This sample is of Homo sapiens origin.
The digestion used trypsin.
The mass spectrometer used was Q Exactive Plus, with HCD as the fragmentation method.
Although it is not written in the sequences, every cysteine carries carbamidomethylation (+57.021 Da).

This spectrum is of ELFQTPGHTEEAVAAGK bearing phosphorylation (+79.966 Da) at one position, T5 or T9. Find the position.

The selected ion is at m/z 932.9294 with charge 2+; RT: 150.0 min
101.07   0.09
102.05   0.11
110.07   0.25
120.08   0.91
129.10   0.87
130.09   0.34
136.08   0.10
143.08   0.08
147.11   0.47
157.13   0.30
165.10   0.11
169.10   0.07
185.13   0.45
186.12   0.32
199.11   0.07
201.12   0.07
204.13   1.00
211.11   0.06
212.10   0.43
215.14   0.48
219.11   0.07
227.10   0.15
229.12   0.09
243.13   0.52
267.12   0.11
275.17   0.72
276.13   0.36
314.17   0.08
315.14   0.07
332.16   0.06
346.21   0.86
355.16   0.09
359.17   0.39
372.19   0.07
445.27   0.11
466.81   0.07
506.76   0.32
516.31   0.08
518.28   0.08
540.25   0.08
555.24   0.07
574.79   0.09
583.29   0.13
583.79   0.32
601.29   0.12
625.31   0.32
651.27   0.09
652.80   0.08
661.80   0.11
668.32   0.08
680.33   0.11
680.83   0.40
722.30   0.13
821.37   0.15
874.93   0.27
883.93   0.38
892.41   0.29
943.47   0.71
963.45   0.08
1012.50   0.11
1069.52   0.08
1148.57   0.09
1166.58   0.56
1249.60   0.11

The site that agrees with y(10)^2+ at 506.76, y(12)^2+ at 583.79 and y(12) at 1166.58 is T5 and not T9. It is on T5, making the peptide ELFQT[+79.9663]PGHTEEAVAAGK.

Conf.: high, 99%
Ion assignments:
  101.07 imm. Q
  102.05 a(1)
  110.07 imm. H
  120.08 imm. F
  129.10 y(1)-H2O
  130.09 y(1)-NH3
  143.08 int AA
  147.11 y(1)
  186.12 y(2)-H2O
  204.13 y(2)
  215.14 a(2)
  243.13 b(2)
  275.17 y(3)
  276.13 int FQ
  346.21 y(4)
  372.19 b(3)-H2O
  445.27 y(5)
  506.76 y(10)^2+
  516.31 y(6)
  574.79 y(12)-H2O^2+
  583.79 y(12)^2+
  625.31 y(13)-H3PO4^2+
  651.27 int PGHTEE
  661.80 b(12)-H3PO4^2+
  883.93 p-H3PO4^2+
  1012.50 y(10)
  1069.52 y(11)
  1148.57 y(12)-H2O
  1166.58 y(12)